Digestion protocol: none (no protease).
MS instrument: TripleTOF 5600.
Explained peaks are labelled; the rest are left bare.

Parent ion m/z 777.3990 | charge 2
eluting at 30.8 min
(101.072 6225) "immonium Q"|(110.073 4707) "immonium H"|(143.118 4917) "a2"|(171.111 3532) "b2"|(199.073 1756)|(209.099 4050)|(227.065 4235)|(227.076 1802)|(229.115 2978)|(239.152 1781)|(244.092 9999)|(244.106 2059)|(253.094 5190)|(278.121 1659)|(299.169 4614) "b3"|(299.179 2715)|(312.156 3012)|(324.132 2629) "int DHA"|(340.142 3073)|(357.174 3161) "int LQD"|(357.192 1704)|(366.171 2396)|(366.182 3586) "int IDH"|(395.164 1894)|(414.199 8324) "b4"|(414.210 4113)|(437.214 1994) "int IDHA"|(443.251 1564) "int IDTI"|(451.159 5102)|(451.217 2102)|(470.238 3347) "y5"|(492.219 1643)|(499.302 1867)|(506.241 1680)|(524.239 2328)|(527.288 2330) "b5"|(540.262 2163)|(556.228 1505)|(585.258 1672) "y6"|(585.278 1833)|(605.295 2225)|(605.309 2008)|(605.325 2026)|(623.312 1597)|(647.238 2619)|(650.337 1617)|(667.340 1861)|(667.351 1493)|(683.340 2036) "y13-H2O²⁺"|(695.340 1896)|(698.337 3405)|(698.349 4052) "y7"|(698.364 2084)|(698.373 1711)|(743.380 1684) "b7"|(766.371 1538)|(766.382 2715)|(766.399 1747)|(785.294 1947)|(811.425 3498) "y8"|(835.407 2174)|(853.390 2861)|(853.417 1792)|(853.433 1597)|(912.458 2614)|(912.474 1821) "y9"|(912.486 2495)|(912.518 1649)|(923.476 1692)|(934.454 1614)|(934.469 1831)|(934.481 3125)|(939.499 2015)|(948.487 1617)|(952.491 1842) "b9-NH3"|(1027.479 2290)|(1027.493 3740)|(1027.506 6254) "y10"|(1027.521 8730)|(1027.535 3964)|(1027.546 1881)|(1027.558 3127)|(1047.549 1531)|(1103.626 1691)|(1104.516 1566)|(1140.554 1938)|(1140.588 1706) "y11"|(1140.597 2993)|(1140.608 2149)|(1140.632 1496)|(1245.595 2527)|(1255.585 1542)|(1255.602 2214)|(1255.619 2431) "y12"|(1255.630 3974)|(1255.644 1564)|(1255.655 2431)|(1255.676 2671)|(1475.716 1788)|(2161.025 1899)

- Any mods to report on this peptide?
  No modification to report.

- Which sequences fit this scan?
  GLQDIDTIIDHASVG
Confidence: almost certain, 99%

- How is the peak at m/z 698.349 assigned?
  m/z 698.349: y7, the last 7 residues (IDHASVG), charge 1+.

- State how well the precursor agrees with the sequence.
  Calc. m/z 777.3939, error +6.5 ppm.

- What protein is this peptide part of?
  Rab3 GTPase-activating protein non-catalytic subunit (RAB3GAP2, Q9H2M9), residues 257 to 271.

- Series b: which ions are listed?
  b2, b3, b4, b5 and b7.